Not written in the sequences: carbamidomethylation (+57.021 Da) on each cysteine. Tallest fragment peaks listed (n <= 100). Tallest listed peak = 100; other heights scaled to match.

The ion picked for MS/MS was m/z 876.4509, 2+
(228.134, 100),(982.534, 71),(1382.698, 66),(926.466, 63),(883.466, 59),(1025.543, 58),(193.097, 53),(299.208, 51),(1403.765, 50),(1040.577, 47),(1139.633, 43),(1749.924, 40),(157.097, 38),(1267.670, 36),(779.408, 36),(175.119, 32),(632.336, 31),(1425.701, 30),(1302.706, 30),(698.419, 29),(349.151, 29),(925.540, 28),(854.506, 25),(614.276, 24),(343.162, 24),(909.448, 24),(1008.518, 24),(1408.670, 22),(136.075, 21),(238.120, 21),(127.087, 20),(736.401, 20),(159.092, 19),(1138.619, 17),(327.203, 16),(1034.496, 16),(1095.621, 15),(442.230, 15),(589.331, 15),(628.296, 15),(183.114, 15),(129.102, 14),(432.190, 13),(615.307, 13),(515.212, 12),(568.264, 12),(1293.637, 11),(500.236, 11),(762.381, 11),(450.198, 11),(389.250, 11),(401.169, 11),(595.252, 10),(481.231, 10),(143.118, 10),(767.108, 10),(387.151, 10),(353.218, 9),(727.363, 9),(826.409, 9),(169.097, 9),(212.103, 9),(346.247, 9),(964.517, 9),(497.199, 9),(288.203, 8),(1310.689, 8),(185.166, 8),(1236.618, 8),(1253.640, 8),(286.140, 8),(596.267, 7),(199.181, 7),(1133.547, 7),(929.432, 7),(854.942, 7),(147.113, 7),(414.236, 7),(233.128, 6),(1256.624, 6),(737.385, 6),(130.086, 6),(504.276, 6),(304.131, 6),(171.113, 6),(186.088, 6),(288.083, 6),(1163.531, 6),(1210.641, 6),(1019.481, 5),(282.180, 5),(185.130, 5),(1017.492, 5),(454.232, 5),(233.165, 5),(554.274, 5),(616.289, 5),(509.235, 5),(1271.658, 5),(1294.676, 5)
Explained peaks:
| m/z | ion |
|---|---|
| 147.11 | y1+ +K |
| 389.25 | y3+ +K[Carbamyl]A |
| 504.28 | y4+ +D |
| 632.34 | y6+ +GA |
| 779.41 | y7+ +F |
| 926.47 | y8+ +F |
| 1025.54 | y9+ +V |
| 1138.62 | y10+ +I |
| 1253.64 | y11+ +D |
| 1310.69 | y12+ +G |
| 1425.70 | y13+ +D |
| 157.10 | b2+ +VG |
| 228.13 | b3+ +A |
| 327.20 | b4+ +V |
| 442.23 | b5+ +D |
| 614.28 | b7+ +GD |
| 727.36 | b8+ +I |
| 130.09 | y1-NH3+ |
| 615.31 | y6-NH3+ |
| 762.38 | y7-NH3+ |
| 909.45 | y8-NH3+ |
| 1008.52 | y9-NH3+ |
| 1236.62 | y11-NH3+ |
| 1293.64 | y12-NH3+ |
| 1408.67 | y13-NH3+ |
| 596.27 | b7-H2O+ |
| 129.10 | a2+ |
| 299.21 | a4+ |
| 414.24 | a5+ |
| 286.14 | int AVD |
| 288.08 | int DGD |
| 343.16 | int GAVD |
| 387.15 | int VDGD |
| 401.17 | int DGDI |
Possible identities:
1. VGAVDGDIVFFGADK[Carbamyl]AK, very likely, 90%
Modifications: carbamylation on K15; Protein: Aspartate--tRNA(Asp/Asn) ligase (aspS, Q51422); Species: Pseudomonas aeruginosa

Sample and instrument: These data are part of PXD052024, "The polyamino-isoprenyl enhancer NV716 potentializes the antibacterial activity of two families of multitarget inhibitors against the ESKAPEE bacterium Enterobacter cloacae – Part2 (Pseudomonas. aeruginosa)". Organism(s): Pseudomonas aeruginosa BWHPSA046. Experimental condition: strain: PAO1; material: total cell lysate; extract: streptavidin enrichment of desthiobiotin-clicked proteins. enzyme=trypsin. Data were collected on Q Exactive Plus. Note that fragments of known charge are reported as if singly charged.